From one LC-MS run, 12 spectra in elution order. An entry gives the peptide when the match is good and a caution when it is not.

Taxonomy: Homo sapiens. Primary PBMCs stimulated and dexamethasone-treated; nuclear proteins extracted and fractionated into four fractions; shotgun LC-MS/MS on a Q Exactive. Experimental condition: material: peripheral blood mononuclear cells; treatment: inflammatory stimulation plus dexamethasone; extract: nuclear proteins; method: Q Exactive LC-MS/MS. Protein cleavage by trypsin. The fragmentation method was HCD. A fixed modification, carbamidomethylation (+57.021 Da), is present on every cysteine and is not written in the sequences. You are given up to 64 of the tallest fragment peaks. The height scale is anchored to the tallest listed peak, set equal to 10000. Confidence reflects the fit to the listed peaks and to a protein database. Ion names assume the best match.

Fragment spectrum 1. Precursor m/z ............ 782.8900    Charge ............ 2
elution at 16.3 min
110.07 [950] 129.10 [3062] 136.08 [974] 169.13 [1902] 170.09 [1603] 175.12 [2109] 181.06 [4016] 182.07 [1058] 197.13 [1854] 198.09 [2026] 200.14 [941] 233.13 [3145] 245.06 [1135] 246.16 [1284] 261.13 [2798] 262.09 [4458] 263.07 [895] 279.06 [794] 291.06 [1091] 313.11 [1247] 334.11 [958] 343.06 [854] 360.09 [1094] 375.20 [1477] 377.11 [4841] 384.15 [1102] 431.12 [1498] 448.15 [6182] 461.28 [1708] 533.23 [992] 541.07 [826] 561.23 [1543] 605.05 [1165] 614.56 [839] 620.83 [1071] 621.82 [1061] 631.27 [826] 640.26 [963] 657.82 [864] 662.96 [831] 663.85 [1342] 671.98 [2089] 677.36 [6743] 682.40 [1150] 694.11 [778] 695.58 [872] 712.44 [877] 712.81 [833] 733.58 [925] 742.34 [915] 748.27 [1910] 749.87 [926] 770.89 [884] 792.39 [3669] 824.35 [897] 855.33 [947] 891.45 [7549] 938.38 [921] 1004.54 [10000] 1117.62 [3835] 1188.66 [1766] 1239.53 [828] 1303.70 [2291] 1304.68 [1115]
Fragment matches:
| m/z | ion |
|---|---|
| 175.12 | y1 +R |
| 461.28 | y4 +KTG |
| 677.36 | y6 +SE |
| 792.39 | y7 +D |
| 891.45 | y8 +V |
| 1004.54 | y9 +I |
| 1117.62 | y10 +I |
| 1188.66 | y11 +A |
| 262.09 | b2 +NM(ox) |
| 377.11 | b3 +D |
| 448.15 | b4 +A |
| 561.23 | b5 +I |
| 198.09 | b2-CH4SO |
| 245.06 | b2-NH3 |
| 313.11 | b3-CH4SO |
| 360.09 | b3-NH3 |
| 384.15 | b4-CH4SO |
| 431.12 | b4-NH3 |
| 263.07 | int(M(ox)D) |
| 334.11 | int(M(ox)DA) |
Best hit: NM(ox)DAIIVDSEKTGR
Certainty: probable
Other candidates: n/a
Calculated mass: 1563.7563 Da | Precursor mass error: +5.9 ppm | Intensity explained: 53% | Protein match: Structural maintenance of chromosomes protein 1A (SMC1A, Q14683) | Organism: Homo sapiens | Neutral mass: 1563.765 Da

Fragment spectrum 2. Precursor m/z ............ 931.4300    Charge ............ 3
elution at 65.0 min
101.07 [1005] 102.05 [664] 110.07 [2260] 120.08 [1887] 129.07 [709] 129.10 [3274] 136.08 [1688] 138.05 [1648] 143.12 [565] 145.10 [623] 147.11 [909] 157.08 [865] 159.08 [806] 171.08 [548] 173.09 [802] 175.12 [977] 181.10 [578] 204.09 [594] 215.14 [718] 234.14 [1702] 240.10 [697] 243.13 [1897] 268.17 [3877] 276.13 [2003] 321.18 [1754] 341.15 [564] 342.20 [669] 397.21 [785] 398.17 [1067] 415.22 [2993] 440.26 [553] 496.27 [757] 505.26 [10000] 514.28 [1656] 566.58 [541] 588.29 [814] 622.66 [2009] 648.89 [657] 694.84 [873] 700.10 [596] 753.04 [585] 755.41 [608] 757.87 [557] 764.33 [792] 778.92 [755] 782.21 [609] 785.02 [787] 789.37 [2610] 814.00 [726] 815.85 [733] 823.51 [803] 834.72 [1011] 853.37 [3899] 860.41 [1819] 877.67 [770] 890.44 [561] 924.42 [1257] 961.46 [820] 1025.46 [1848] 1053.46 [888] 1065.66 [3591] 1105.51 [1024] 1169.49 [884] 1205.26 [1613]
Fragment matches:
| m/z | ion |
|---|---|
| 147.11 | y1 +K |
| 234.14 | y2 +S |
| 321.18 | y3 +S |
| 505.26 | y5 +PS |
| 853.37 | y8 +SNM(ox) |
| 924.42 | y9 +A |
| 1025.46 | y10 +T |
| 173.09 | b2 +AT |
| 415.22 | b4 +IE |
| 514.28 | b5 +V |
| 129.10 | y1-H2O |
| 588.29 | y6-CH4SO |
| 789.37 | y8-CH4SO |
| 860.41 | y9-CH4SO |
| 961.46 | y10-CH4SO |
| 1105.51 | y12-CH4SO |
| 268.17 | b3-H2O |
| 397.21 | b4-H2O |
| 496.27 | b5-H2O |
| 145.10 | a2 |
| 159.08 | int(SA) |
| 215.14 | int(TI) |
| 243.13 | int(IE) |
| 276.13 | int(FQ) |
| 342.20 | int(IEV) |
| 101.07 | Q immonium |
| 102.05 | E immonium |
| 120.08 | F immonium |
Best hit: ATIEVFQQSAETGSSSGSTASNM(ox)PSSSK
Certainty: probable
Other candidates: n/a
Calculated mass: 2791.2454 Da | Precursor mass error: +8.1 ppm | Intensity explained: 61% | Protein match: Mediator of RNA polymerase II transcription subunit 12 (MED12, Q93074) | Organism: Homo sapiens | Neutral mass: 2791.268 Da

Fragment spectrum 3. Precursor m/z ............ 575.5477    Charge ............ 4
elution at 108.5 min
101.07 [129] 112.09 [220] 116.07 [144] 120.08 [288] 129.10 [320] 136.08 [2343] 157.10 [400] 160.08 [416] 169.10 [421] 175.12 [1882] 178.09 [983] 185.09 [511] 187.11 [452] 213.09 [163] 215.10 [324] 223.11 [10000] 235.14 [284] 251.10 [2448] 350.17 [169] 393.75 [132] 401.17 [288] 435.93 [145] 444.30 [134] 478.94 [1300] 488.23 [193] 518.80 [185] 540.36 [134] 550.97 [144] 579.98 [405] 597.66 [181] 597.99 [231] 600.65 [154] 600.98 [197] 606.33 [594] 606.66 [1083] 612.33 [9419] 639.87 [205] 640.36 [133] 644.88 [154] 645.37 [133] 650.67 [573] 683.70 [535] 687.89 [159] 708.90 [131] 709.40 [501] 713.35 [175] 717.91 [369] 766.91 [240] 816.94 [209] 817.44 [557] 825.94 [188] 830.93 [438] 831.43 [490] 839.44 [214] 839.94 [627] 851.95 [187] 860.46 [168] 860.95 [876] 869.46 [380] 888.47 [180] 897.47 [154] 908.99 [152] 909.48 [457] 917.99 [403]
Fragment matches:
| m/z | ion |
|---|---|
| 175.12 | y1 +R |
| 444.30 | y3 +LR |
| 393.75 | y6++ +TQL |
| 518.80 | y8++ +SY |
| 435.93 | y10+++ +RL |
| 717.91 | y11++ +E |
| 478.94 | y11+++ |
| 825.94 | y13++ +TD |
| 550.97 | y13+++ |
| 869.46 | y14++ +S |
| 579.98 | y14+++ |
| 917.99 | y15++ +P |
| 612.33 | y15+++ |
| 650.67 | y16+++ +D |
| 683.70 | y17+++ +V |
| 251.10 | b2 +SY |
| 350.17 | b3 +V |
| 540.36 | y4-NH3 |
| 644.88 | y10-NH3++ |
| 708.90 | y11-H2O++ |
| 709.40 | y11-NH3++ |
| 766.91 | y12-NH3++ |
| 816.94 | y13-H2O++ |
| 817.44 | y13-NH3++ |
| 860.46 | y14-H2O++ |
| 860.95 | y14-NH3++ |
| 908.99 | y15-H2O++ |
| 909.48 | y15-NH3++ |
| 223.11 | a2 |
| 157.10 | int(PS-CO) |
| 185.09 | int(PS) |
| 187.11 | int(VD-CO) |
| 213.09 | int(DP) |
| 215.10 | int(VD) |
| 401.17 | int(DPST) |
| 101.07 | Q immonium |
| 112.09 | R-NH3 immonium |
| 136.08 | Y immonium |
Best hit: SYVDPSTDERLSYTQLLRR
Certainty: secure
Other candidates: n/a
Calculated mass: 2298.1604 Da | Precursor mass error: +0.6 ppm | Intensity explained: 81% | Protein match: Plectin (PLEC, Q15149) | Organism: Homo sapiens | Neutral mass: 2298.162 Da

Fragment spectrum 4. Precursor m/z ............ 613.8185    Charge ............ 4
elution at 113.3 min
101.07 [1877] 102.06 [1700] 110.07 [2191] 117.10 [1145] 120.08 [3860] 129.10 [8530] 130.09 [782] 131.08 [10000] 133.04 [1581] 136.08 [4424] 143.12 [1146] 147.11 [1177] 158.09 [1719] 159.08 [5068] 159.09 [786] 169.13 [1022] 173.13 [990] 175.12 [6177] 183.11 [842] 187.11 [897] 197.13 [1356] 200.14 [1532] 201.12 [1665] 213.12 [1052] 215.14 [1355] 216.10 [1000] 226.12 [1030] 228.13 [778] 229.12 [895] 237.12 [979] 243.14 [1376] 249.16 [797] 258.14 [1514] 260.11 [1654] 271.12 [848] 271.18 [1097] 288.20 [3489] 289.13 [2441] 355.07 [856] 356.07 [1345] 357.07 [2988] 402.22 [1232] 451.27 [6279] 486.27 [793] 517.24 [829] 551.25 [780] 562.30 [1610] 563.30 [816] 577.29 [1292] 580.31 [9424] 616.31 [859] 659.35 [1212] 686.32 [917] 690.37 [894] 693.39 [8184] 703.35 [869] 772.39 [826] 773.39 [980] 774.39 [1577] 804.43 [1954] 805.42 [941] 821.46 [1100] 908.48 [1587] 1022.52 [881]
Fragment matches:
| m/z | ion |
|---|---|
| 175.12 | y1 +R |
| 288.20 | y2 +L |
| 451.27 | y3 +Y |
| 580.31 | y4 +E |
| 693.39 | y5 +L |
| 821.46 | y6 +Q |
| 908.48 | y7 +S |
| 1022.52 | y8 +N |
| 159.08 | b2 +SA |
| 258.14 | b3 +V |
| 774.39 | b7 |
| 158.09 | y1-NH3 |
| 271.18 | y2-NH3 |
| 562.30 | y4-H2O |
| 804.43 | y6-NH3 |
| 402.22 | y6-H2O++ |
| 131.08 | a2 |
| 187.11 | int(SV) |
| 200.14 | int(LN-CO) |
| 201.12 | int(LD-CO) |
| 215.14 | int(LE-CO) |
| 216.10 | int(SQ) |
| 228.13 | int(LN) |
| 229.12 | int(LD) |
| 243.14 | int(LE) |
| 260.11 | int(VC) |
| 289.13 | int(CK) |
| 517.24 | int(CKLD) |
| 101.07 | Q immonium |
| 102.06 | E immonium |
| 133.04 | C(cam) immonium |
| 136.08 | Y immonium |
Best hit: SAVCKLDSVNKDLNSQLEYLR
Certainty: secure
Other candidates: n/a
Calculated mass: 2451.2428 Da | Precursor mass error: +0.9 ppm | Intensity explained: 66% | Protein match: Structural maintenance of chromosomes flexible hinge domain-containing protein 1 (SMCHD1, A6NHR9) | Organism: Homo sapiens | Neutral mass: 2451.245 Da

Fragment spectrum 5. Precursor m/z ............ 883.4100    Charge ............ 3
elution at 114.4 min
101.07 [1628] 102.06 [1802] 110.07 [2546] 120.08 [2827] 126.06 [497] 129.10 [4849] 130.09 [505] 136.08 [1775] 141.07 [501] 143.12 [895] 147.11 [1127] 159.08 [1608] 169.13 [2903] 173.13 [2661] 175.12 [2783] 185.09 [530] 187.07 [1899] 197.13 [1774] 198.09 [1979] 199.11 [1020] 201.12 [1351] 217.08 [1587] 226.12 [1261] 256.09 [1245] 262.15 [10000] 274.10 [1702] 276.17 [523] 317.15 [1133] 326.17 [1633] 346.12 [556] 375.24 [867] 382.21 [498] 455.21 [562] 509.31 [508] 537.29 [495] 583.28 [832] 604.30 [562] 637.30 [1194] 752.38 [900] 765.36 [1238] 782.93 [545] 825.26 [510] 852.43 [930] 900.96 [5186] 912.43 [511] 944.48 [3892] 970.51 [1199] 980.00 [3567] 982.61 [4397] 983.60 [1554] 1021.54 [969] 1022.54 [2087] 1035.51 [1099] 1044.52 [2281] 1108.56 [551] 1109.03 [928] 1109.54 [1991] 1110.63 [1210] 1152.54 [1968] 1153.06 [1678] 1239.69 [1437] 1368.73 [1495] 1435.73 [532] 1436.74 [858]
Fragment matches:
| m/z | ion |
|---|---|
| 175.12 | y1 +R |
| 262.15 | y2 +S |
| 604.30 | y6 |
| 537.29 | y10++ |
| 752.38 | y14++ |
| 852.43 | y16++ +SL |
| 900.96 | y17++ +P |
| 944.48 | y18++ +S |
| 980.00 | y19++ +A |
| 1044.52 | y20++ +E |
| 1109.03 | y21++ +E |
| 1152.54 | y22++ +S |
| 159.08 | b2 +AS |
| 1035.51 | y20-H2O++ |
| 141.07 | b2-H2O |
| 198.09 | b3-H2O |
| 256.09 | int(SGE-H2O) |
| 274.10 | int(SGE) |
| 346.12 | int(ESE) |
| 102.06 | E immonium |
Best hit: ASGESEEASPSLTAEEREALGGLDSR
Certainty: probable
Other candidates: n/a
Calculated mass: 2647.2209 Da | Precursor mass error: -4.8 ppm | Intensity explained: 41% | Protein match: Lysine-specific demethylase 6A (KDM6A, O15550) | Organism: Homo sapiens | Neutral mass: 2647.208 Da

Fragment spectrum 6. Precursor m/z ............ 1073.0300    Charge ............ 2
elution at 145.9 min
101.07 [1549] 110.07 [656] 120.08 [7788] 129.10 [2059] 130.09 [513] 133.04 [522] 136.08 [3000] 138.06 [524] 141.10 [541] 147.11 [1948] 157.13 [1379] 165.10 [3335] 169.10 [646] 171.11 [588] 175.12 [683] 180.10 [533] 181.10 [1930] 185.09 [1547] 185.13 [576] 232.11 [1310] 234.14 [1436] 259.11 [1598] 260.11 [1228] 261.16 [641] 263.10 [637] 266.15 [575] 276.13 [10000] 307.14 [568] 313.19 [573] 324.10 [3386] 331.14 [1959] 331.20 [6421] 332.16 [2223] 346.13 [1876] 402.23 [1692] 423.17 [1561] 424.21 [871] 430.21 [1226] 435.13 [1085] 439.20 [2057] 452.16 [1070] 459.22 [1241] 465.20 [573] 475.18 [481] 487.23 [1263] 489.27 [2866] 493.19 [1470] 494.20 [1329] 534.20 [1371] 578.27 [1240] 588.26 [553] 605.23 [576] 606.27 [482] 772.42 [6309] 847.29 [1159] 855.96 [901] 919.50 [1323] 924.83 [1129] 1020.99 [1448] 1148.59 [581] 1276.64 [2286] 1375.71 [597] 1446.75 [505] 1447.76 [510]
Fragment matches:
| m/z | ion |
|---|---|
| 147.11 | y1 +K |
| 234.14 | y2 +S |
| 331.20 | y3 +P |
| 402.23 | y4 +A |
| 489.27 | y5 +S |
| 772.42 | y8 +PSV |
| 919.50 | y9 +F |
| 1148.59 | y11 +QT |
| 1276.64 | y13 +GA |
| 1375.71 | y14 +V |
| 1446.75 | y15 +A |
| 276.13 | b2 +FQ |
| 439.20 | b3 +Y |
| 129.10 | y1-H2O |
| 130.09 | y1-NH3 |
| 313.19 | y3-H2O |
| 259.11 | b2-NH3 |
| 141.10 | int(AP-CO) |
| 169.10 | int(AP) |
| 171.11 | int(VA) |
| 185.09 | int(PS) |
| 232.11 | int(CV-CO) |
| 260.11 | int(CV) |
| 324.10 | int(YC) |
| 331.14 | int(CVA) |
| 332.16 | int(FPS) |
| 423.17 | int(YCV) |
| 430.21 | int(CVAV) |
| 452.16 | int(QYC) |
| 101.07 | Q immonium |
| 120.08 | F immonium |
| 133.04 | C(cam) immonium |
| 136.08 | Y immonium |
| 1447.76 | y15 13C |
Best hit: FQYCVAVGAQTFPSVSAPSK at M+1
Certainty: probable
Other candidates: n/a
Calculated mass: 2143.0408 Da | Intensity explained: 70% | Protein match: Double-stranded RNA-specific adenosine deaminase (ADAR, P55265) | Organism: Homo sapiens | Neutral mass: 2144.045 Da (M+1 peak)

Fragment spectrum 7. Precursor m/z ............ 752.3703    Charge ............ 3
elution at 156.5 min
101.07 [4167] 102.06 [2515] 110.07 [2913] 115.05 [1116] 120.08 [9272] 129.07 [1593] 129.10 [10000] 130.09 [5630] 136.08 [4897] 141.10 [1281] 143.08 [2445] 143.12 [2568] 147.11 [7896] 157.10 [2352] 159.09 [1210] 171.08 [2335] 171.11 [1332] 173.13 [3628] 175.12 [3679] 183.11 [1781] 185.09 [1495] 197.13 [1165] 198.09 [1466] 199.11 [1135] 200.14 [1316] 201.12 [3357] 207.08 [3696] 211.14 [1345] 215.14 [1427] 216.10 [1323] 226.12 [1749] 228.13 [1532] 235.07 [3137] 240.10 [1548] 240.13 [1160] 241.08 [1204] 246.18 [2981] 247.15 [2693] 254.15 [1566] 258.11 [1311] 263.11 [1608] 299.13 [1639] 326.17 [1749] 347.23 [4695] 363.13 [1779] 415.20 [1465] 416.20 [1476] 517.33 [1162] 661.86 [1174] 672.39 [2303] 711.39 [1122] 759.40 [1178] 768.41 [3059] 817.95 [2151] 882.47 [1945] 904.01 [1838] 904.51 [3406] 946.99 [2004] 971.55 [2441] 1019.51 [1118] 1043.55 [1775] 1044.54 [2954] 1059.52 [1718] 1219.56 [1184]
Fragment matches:
| m/z | ion |
|---|---|
| 147.11 | y1 +K |
| 246.18 | y2 +V |
| 347.23 | y3 +T |
| 517.33 | y5 +GI |
| 661.86 | y11++ |
| 711.39 | y12++ +V |
| 768.41 | y13++ +N |
| 817.95 | y14++ +V |
| 882.47 | y15++ +E |
| 946.99 | y16++ +E |
| 235.07 | b2 +M(ox)S |
| 363.13 | b3 +Q |
| 129.10 | y1-H2O |
| 130.09 | y1-NH3 |
| 759.40 | y7-H2O |
| 171.08 | b2-CH4SO |
| 299.13 | b3-CH4SO |
| 207.08 | a2 |
| 101.07 | Q immonium |
| 102.06 | E immonium |
| 120.08 | F immonium |
Best hit: M(ox)SQEEVNVFRLEMEGITVK
Certainty: secure
Other candidates: n/a
Calculated mass: 2254.0974 Da | Precursor mass error: -3.7 ppm | Intensity explained: 47% | Protein match: Probable ATP-dependent RNA helicase DDX46 (DDX46, Q7L014) | Organism: Homo sapiens | Neutral mass: 2254.089 Da

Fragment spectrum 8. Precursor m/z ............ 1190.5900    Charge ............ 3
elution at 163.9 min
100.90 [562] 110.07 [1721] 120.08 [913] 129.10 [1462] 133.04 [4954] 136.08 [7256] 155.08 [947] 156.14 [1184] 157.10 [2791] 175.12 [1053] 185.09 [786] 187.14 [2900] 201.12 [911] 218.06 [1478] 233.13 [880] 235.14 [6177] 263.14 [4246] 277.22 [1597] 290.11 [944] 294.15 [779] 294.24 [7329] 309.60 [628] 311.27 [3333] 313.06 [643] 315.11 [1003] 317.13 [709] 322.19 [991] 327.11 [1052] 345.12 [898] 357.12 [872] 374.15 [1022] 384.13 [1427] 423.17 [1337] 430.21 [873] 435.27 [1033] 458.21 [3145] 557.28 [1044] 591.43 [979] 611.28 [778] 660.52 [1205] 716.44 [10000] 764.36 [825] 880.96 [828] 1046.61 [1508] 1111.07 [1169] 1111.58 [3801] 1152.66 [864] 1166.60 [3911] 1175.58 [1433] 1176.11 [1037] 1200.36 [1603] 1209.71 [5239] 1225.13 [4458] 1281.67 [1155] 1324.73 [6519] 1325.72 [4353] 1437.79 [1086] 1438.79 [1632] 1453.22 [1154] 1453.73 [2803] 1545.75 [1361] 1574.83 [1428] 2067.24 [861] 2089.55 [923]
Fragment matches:
| m/z | ion |
|---|---|
| 175.12 | y1 +R |
| 322.19 | y2 +F |
| 435.27 | y3 +I |
| 716.44 | y6 +PAI |
| 1209.71 | y10 |
| 1324.73 | y11 +D |
| 1437.79 | y12 +I |
| 880.96 | y15++ +N(deam)AH |
| 1111.58 | y20++ |
| 1175.58 | y21++ +Q |
| 1225.13 | y22++ +V |
| 1281.67 | y23++ +L |
| 1453.73 | y26++ +PSC |
| 1545.75 | y28++ +PS |
| 263.14 | b2 +VY |
| 423.17 | b3 +C |
| 1166.60 | y21-H2O++ |
| 235.14 | a2 |
| 155.08 | int(GP) |
| 157.10 | int(PS-CO) |
| 185.09 | int(PS) |
| 201.12 | int(SL) |
| 218.06 | int(CG) |
| 315.11 | int(CGP) |
| 327.11 | int(PSC-H2O) |
| 345.12 | int(PSC) |
| 458.21 | int(PSCL) |
| 557.28 | int(PSCLV) |
| 110.07 | H immonium |
| 120.08 | F immonium |
| 133.04 | C(cam) immonium |
| 136.08 | Y immonium |
| 1438.79 | y12 13C |
Best hit: VYCGPSPSCLVQSSSLSN(deam)AHIDYTTKPAIIFR
Certainty: probable
Other candidates: n/a
Calculated mass: 3568.7330 Da | Precursor mass error: +4.2 ppm | Intensity explained: 66% | Protein match: Host cell factor 1 (HCFC1, P51610) | Organism: Homo sapiens | Neutral mass: 3568.748 Da

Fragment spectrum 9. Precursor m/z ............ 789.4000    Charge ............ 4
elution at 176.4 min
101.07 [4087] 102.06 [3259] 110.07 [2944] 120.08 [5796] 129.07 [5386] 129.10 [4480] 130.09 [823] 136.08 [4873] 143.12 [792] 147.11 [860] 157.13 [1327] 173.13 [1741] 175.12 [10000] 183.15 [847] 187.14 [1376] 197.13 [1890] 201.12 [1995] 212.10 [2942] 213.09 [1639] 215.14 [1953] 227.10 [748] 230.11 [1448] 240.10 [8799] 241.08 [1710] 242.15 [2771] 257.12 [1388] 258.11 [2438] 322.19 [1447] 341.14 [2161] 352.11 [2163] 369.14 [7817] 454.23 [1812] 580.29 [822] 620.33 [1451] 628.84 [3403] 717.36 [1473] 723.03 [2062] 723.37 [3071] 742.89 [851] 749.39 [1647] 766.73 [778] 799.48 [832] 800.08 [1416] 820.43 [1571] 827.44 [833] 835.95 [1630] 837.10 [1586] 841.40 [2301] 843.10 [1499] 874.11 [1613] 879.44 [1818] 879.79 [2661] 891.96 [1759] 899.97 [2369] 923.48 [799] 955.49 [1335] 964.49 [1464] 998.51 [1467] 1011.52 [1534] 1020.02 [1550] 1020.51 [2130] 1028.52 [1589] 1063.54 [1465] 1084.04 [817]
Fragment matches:
| m/z | ion |
|---|---|
| 175.12 | y1 +R |
| 628.84 | y11++ |
| 742.89 | y13++ +LD |
| 835.95 | y15++ +SV |
| 899.97 | y16++ +Q |
| 964.49 | y17++ +E |
| 1028.52 | y18++ +Q |
| 800.08 | y21+++ +TLQ |
| 923.48 | y24+++ +LQ(deam)Q |
| 258.11 | b2 +EQ |
| 998.51 | y9-NH3 |
| 620.33 | y11-NH3++ |
| 827.44 | y15-NH3++ |
| 955.49 | y17-H2O++ |
| 1020.02 | y18-NH3++ |
| 1084.04 | y19-NH3++ |
| 240.10 | b2-H2O |
| 241.08 | b2-NH3 |
| 369.14 | b3-H2O |
| 102.06 | a1 |
| 230.11 | a2 |
| 101.07 | Q immonium |
| 1020.51 | y18-NH3++ 13C |
Best hit: EQELQ(deam)QTLQQEQSVLDQLRGEAEAARR
Certainty: outside chance
Other candidates: EQELQQ(deam)TLQQEQSVLDQLRGEAEAARR (outside chance); EQELQQTLQ(deam)QEQSVLDQLRGEAEAARR (outside chance); EQELQQTLQQEQSVLDQLRGEAEAARR at M+1 (outside chance)
Protein match: Plectin (PLEC, Q15149) | Organism: Homo sapiens | Neutral mass: 3153.571 Da

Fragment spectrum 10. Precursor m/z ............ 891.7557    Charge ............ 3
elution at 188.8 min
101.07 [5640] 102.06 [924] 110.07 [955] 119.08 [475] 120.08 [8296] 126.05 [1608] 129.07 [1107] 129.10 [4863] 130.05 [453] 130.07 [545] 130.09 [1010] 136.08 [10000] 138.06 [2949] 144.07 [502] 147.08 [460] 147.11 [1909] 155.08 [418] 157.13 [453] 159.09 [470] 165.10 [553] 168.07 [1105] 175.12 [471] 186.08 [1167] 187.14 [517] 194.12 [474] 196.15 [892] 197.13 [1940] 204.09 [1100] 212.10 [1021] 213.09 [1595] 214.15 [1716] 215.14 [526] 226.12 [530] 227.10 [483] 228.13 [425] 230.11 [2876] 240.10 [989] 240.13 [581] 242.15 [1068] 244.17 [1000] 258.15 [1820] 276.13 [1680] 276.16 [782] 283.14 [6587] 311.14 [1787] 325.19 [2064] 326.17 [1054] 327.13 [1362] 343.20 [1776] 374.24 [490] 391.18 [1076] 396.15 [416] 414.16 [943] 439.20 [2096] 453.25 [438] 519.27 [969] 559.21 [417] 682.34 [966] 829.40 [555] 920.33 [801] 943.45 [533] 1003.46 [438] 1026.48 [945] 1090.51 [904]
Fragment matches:
| m/z | ion |
|---|---|
| 147.11 | y1 +K |
| 276.16 | y2 +E |
| 391.18 | y3 +D |
| 519.27 | y4 +K |
| 682.34 | y5 +Y |
| 829.40 | y6 +F |
| 943.45 | y7 +N |
| 1090.51 | y8 +M(ox) |
| 311.14 | b2 +YF |
| 439.20 | b3 +Q |
| 129.10 | y1-H2O |
| 130.09 | y1-NH3 |
| 258.15 | y2-H2O |
| 283.14 | a2 |
| 187.14 | int(LT-CO) |
| 197.13 | int(LT-H2O) |
| 212.10 | int(TQ-H2O) |
| 213.09 | int(PD) |
| 214.15 | int(QL-CO) |
| 215.14 | int(LT) |
| 230.11 | int(TQ) |
| 242.15 | int(QL) |
| 325.19 | int(QLT-H2O) |
| 326.17 | int(LPD) |
| 327.13 | int(PDN) |
| 343.20 | int(QLT) |
| 414.16 | int(PDNS) |
| 101.07 | Q immonium |
| 102.06 | E immonium |
| 120.08 | F immonium |
| 136.08 | Y immonium |
Best hit: YFQLTQLPDNSYIM(ox)NFYKDEK
Certainty: secure
Other candidates: n/a
Calculated mass: 2672.2469 Da | Precursor mass error: -0.6 ppm | Intensity explained: 73% | Protein match: Dedicator of cytokinesis protein 10 (DOCK10, Q96BY6) | Organism: Homo sapiens | Neutral mass: 2672.245 Da

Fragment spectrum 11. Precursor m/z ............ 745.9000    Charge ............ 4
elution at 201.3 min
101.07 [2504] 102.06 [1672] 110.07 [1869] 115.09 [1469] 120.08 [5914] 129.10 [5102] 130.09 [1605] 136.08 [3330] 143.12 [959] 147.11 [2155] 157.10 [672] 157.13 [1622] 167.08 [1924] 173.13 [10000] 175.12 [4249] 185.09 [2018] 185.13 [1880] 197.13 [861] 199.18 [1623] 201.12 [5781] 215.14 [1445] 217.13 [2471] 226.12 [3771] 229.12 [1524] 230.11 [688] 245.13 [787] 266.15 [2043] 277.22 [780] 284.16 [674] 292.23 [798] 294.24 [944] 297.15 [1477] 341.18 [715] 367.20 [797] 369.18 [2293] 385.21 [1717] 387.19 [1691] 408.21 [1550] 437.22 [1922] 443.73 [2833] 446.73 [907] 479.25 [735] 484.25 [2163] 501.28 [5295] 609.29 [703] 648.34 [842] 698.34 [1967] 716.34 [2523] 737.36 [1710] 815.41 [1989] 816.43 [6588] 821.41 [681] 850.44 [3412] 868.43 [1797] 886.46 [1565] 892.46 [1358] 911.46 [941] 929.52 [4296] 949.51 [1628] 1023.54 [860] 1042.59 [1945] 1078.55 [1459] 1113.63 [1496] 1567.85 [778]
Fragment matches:
| m/z | ion |
|---|---|
| 175.12 | y1 +R |
| 501.28 | y4 +PTQ |
| 648.34 | y5 +F |
| 816.43 | y7 +AP |
| 929.52 | y8 +L |
| 1042.59 | y9 +L |
| 1113.63 | y10 +A |
| 1567.85 | y15 |
| 201.12 | b2 +TV |
| 716.34 | b7 |
| 815.41 | b8 +V |
| 886.46 | b9 +A |
| 484.25 | y4-NH3 |
| 698.34 | b7-H2O |
| 868.43 | b9-H2O |
| 173.13 | a2 |
| 157.10 | int(PS-CO) |
| 157.13 | int(AL-CO) |
| 167.08 | int(PS-H2O) |
| 185.09 | int(PS) |
| 185.13 | int(AL) |
| 217.13 | int(PF-CO) |
| 226.12 | int(PQ) |
| 229.12 | int(VE) |
| 230.11 | int(TQ) |
| 245.13 | int(PF) |
| 266.15 | int(PSV-H2O) |
| 284.16 | int(PSV) |
| 297.15 | int(PQA) |
| 385.21 | int(PSVT) |
| 387.19 | int(ESGL) |
| 101.07 | Q immonium |
| 102.06 | E immonium |
| 120.08 | F immonium |
Best hit: TVESGLEVAAAPSVTPQAGTALLAPFPTQR at M+1
Certainty: probable
Other candidates: n/a
Calculated mass: 2978.5713 Da | Intensity explained: 65% | Protein match: Host cell factor 1 (HCFC1, P51610) | Organism: Homo sapiens | Neutral mass: 2979.571 Da (M+1 peak)

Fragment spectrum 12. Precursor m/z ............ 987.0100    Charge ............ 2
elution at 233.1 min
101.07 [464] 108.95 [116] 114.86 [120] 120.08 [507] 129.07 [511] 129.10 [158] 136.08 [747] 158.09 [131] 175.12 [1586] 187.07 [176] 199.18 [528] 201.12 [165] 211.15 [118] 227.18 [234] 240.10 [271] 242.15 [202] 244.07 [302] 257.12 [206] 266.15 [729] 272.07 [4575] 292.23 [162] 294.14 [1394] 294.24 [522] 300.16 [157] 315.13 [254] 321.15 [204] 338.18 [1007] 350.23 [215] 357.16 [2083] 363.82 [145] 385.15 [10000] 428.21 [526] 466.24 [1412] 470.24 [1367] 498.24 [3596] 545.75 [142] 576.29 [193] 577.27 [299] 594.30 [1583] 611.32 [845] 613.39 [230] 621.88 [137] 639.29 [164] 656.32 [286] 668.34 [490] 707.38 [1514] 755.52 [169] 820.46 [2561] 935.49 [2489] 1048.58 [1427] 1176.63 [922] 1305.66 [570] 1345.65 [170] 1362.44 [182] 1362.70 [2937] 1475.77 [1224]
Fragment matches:
| m/z | ion |
|---|---|
| 175.12 | y1 +R |
| 338.18 | y2 +Y |
| 466.24 | y3 +Q |
| 594.30 | y4 +Q |
| 707.38 | y5 +L |
| 820.46 | y6 +L |
| 935.49 | y7 +D |
| 1048.58 | y8 +I |
| 1176.63 | y9 +Q |
| 1362.70 | y11 +GE |
| 1475.77 | y12 +L |
| 272.07 | b2 +(pyro)-QC |
| 385.15 | b3 +L |
| 498.24 | b4 +I |
| 611.32 | b5 +L |
| 668.34 | b6 +G |
| 158.09 | y1-NH3 |
| 321.15 | y2-NH3 |
| 576.29 | y4-H2O |
| 577.27 | y4-NH3 |
| 244.07 | a2 |
| 357.16 | a3 |
| 470.24 | a4 |
| 187.07 | int(GE) |
| 199.18 | int(LI-CO) |
| 227.18 | int(LI) |
| 242.15 | int(QI) |
| 257.12 | int(QQ) |
| 300.16 | int(LGE) |
| 315.13 | int(GEQ) |
| 428.21 | int(LGEQ) |
| 101.07 | Q immonium |
| 136.08 | Y immonium |
Best hit: (pyro)-QCLILGEQIDLLQQYR
Certainty: secure
Other candidates: n/a
Calculated mass: 1972.0088 Da | Precursor mass error: -1.7 ppm | Intensity explained: 87% | Protein match: Structural maintenance of chromosomes flexible hinge domain-containing protein 1 (SMCHD1, A6NHR9) | Organism: Homo sapiens | Neutral mass: 1972.005 Da